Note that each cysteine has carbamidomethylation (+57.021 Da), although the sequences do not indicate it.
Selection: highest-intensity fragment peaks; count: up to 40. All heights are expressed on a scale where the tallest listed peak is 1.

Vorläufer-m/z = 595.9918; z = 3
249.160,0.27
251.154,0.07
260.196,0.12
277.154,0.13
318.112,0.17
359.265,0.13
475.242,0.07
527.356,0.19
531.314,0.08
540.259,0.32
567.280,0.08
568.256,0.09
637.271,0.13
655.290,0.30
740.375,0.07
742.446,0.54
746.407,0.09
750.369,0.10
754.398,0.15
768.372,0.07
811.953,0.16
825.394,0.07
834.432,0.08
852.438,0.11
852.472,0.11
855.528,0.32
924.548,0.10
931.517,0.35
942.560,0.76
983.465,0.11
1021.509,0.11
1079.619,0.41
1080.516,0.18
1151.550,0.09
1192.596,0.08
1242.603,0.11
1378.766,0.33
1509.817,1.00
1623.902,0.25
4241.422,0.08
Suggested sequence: YLMADLHSIGGTPAVLK - 0.99
Modified residues: none; Bond coverage: 10 of 16; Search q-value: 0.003; Neutral mass: 1784.954 Da
Peak annotations: 249.160: a2, 260.196: y2, 277.154: b2, 318.112: internal-MAD, 359.265: y3, 527.356: y5, 531.314: y11-18^2, 742.446: y8, 746.407: y15-18^2, 811.953: y16^2, 855.528: y9, 924.548: y10-18, 942.560: y10, 1079.619: y11, 1378.766: y14, 1509.817: y15

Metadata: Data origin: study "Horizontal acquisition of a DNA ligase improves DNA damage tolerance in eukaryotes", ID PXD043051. organism=Adineta vaga. Sample conditions: material: whole animal soluble protein extract. The proteins underwent trypsin digestion. Mass spectrometer used: timsTOF Pro.